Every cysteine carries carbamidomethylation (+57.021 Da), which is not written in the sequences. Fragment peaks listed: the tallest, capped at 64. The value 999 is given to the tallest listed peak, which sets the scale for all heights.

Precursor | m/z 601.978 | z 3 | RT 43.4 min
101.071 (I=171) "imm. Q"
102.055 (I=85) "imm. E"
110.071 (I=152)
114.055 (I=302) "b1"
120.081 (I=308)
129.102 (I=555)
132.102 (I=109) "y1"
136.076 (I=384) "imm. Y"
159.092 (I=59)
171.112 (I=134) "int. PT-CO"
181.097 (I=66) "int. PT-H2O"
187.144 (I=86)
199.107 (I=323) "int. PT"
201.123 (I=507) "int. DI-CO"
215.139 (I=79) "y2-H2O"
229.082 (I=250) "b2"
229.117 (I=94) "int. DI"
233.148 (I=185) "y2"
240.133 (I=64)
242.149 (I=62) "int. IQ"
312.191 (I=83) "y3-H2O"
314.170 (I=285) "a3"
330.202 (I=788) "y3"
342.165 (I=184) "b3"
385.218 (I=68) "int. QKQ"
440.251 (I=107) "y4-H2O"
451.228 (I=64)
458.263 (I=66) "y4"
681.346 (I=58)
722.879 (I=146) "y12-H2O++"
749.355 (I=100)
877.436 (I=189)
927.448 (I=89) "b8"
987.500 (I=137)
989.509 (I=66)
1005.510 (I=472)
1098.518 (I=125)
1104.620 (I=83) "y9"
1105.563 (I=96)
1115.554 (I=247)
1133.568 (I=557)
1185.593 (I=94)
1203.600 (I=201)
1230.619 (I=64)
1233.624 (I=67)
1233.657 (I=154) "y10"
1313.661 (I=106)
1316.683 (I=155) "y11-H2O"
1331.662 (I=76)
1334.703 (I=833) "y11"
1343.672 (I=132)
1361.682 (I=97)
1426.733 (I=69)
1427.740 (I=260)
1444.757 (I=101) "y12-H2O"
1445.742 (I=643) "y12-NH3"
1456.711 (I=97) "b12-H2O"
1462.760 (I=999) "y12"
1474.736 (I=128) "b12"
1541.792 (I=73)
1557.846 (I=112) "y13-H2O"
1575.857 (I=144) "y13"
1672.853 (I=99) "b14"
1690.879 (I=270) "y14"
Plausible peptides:
#1 [Acetyl]-ADIQTERAYQKQPTI (very high)
PTMs: acetylation on the N-terminus
Molecular formula: C78H126N22O27
Calculated monoisotopic mass: 1802.9163 Da
Share of listed intensity explained: 65%
Bond coverage: 11 of 14
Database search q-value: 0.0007
Protein match: Small ribosomal subunit protein uS17 (Rps11, P62281)
Location: 2-16
Protein's organism: Mus musculus
Precursor neutral mass: 1802.912 Da
Order not shown by the fragments: R7-A8, Y9-K11

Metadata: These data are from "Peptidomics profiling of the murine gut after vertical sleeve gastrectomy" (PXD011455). Sample origin: Mus musculus. Conditions of this sample: extract: 80% acetonitrile supernatant, HLB solid phase extraction, reduced and alkylated peptides. The peptides were analyzed without enzymatic digestion. Instrument | Q Exactive.